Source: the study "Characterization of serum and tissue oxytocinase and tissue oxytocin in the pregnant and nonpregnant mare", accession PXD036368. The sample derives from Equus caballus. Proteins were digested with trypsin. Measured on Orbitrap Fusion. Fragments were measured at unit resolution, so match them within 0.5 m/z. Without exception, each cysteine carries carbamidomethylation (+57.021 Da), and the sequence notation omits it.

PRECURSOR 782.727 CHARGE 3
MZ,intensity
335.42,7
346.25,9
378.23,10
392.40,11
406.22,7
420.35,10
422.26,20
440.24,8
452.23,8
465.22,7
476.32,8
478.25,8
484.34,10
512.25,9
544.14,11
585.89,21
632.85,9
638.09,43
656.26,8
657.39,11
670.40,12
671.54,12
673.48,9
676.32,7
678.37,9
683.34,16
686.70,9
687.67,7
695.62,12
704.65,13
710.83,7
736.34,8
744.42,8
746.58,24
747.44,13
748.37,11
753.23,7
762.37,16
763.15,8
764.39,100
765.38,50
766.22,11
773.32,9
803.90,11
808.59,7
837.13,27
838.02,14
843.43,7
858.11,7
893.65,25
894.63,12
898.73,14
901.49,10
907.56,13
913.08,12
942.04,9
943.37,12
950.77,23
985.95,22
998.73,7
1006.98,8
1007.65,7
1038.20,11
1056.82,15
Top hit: SFVLNLGKDSDNLCLHFNPR
P(correct): 99%
Chemical formula: C103H160N30O31S; Calculated monoisotopic mass: 2345.1586 Da; Share of listed intensity explained: 23%; Bond coverage: 12 of 19; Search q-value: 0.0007; Observed mass: 2345.159 Da; Stretches of unproven order: S1-V3, D9-D11, N12-L13, F17-N18, P19-R20
Peak assignments:
mz,ion
392.40,y6++
585.89,y9++
657.39,b6-NH3+
670.40,y5+
744.42,y12++
808.59,y13++
837.13,y14++
893.65,y15++
907.56,b16++
943.37,y7+
950.77,y16++
1006.98,y17++
1038.20,b18++
1056.82,y18++ or y8+